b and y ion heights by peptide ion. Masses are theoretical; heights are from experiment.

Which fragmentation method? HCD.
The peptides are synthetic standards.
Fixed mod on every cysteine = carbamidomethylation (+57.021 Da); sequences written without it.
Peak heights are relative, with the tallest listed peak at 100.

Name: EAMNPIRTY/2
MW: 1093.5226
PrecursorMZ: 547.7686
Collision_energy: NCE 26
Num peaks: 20
182.081 7 y1
201.087 16 b2
283.129 8 y2
325.187 12 y5^2+
332.127 6 b3
382.208 7 y6^2+
406.708 1 b7^2+
439.230 14 y3
446.170 6 b4
447.729 6 y7^2+
457.232 2 b8^2+
543.223 1 b5
552.314 6 y4
649.367 100 y5
656.307 1 b6
763.410 33 y6
812.408 4 b7
894.450 14 y7
913.456 4 b8
965.487 2 y8

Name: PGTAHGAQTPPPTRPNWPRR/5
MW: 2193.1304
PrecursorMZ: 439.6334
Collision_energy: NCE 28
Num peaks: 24
155.081 20 b2
175.119 21 y1
214.640 4 y3^2+
232.616 41 b5^2+
256.129 6 b3
261.127 31 b6^2+
296.646 13 b7^2+
327.166 11 b4
360.675 16 b8^2+
393.888 4 y9^3+
411.199 17 b9^2+
413.228 4 y6^2+
426.239 39 y10^3+
458.590 100 y11^3+
464.225 12 b5
492.272 30 y12^3+
534.959 8 y13^3+
577.645 16 y15^3+
590.328 35 y9^2+
592.284 7 b7
638.855 71 y10^2+
687.381 82 y11^2+
720.342 4 b8
737.905 9 y12^2+

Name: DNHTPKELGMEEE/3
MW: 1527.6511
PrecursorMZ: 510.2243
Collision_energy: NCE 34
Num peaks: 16
148.060 100 y1
230.077 4 b2
277.103 6 y2
347.169 1 b6^2+
367.136 12 b3
406.146 1 y3
411.691 3 b7^2+
468.184 23 b4
496.743 11 b9^2+
562.264 8 b10^2+
626.785 7 b11^2+
693.331 1 b6
822.374 3 b7
935.458 2 b8
992.480 2 b9
1123.520 1 b10

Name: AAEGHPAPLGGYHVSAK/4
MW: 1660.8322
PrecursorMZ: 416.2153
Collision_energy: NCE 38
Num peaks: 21
143.081 52 b2
147.113 58 y1
218.150 24 y2
271.158 28 y5^2+
282.132 13 b6^2+
305.182 60 y3
352.690 6 y6^2+
404.250 43 y4
409.711 12 y8^2+
466.204 6 b5
466.253 8 y9^2+
514.780 46 y10^2+
541.309 44 y5
563.257 59 b6
634.294 6 b7
704.373 9 y6
761.394 13 y7
818.416 100 y8
931.500 40 y9
1028.552 36 y10
1099.589 8 y11

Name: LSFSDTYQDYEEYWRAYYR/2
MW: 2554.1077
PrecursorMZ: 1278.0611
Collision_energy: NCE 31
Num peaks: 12
175.119 31 y1
338.182 4 y2
501.246 5 y3
550.251 3 b5
572.283 20 y4
749.841 86 y10^2+
952.916 4 y13^2+
1003.439 100 y14^2+
1057.447 14 b9
1077.526 15 y7
1206.569 9 y8
1498.675 13 y10

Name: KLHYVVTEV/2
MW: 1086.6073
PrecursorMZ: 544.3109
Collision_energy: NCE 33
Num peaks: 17
118.086 82 y1
242.186 11 b2
247.129 22 y2
271.658 3 b4^2+
321.192 25 b5^2+
348.177 26 y3
370.726 25 b6^2+
379.245 39 b3
421.250 35 b7^2+
447.245 4 y4
485.771 21 b8^2+
542.309 41 b4
641.377 100 b5
740.445 86 b6
841.493 55 b7
846.436 3 y7
970.536 42 b8

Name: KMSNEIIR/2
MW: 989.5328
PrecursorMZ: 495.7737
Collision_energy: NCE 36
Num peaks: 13
175.119 22 y1
260.143 4 b2
288.203 6 y2
347.175 1 b3
401.287 10 y3
408.718 1 b7^2+
530.330 7 y4
590.260 1 b5
644.373 12 y5
703.344 1 b6
731.405 100 y6
816.428 1 b7
862.445 91 y7

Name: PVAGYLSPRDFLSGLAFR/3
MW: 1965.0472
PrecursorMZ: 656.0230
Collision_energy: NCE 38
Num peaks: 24
175.119 23 y1
197.128 32 b2
268.166 7 b3
322.187 3 y2
325.187 3 b4
393.224 4 y3
488.250 1 b5
506.309 2 y4
563.330 4 y5
591.325 1 y10^2+
601.334 1 b6
639.851 9 y11^2+
650.362 9 y6
683.367 9 y12^2+
688.366 1 b7
739.909 10 y13^2+
763.446 6 y7
821.441 6 y14^2+
849.952 28 y15^2+
885.470 100 y16^2+
910.515 13 y8
935.005 33 y17^2+
1025.542 7 y9
1278.695 1 y11